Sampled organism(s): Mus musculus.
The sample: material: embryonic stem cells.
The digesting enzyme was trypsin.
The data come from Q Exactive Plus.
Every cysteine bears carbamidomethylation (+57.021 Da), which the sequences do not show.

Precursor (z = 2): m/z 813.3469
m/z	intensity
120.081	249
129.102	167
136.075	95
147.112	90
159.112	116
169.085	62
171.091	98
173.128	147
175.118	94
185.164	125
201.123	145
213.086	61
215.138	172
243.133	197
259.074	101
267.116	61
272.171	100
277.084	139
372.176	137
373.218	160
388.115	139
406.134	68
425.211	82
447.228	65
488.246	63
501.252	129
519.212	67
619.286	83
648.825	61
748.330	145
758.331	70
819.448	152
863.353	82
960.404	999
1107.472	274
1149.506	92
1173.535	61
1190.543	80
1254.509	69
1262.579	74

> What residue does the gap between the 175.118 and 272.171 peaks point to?
The residue matching the gap of 97.053 is proline (P), residue mass 97.053.

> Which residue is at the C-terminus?
R (arginine).

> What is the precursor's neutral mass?
By the relation M = (m/z − 1.00728) × 2, M is 1624.679 Da.

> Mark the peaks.
imm F at 120.081, y1 at 175.118, int. PD at 213.086, a2 at 215.138, b2 at 243.133, int. EM(ox)-H2O at 259.074, y2 at 272.171, int. EM(ox) at 277.084, b3 at 372.176, y3 at 373.218, y4 at 488.246, b4 at 519.212, y5 at 619.286, y6 at 748.330, y7 at 863.353, y8 at 960.404, y9 at 1107.472, y10 at 1254.509

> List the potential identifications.
1. LEEM(ox)FPDEMDTPR	almost certain, 99%

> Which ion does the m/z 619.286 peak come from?
m/z 619.286 is y5: the last 5 residues (MDTPR), charge 1+.

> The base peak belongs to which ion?
The annotation at m/z 960.404 is y8, which stands for the last 8 residues (PDEMDTPR), charge 1+.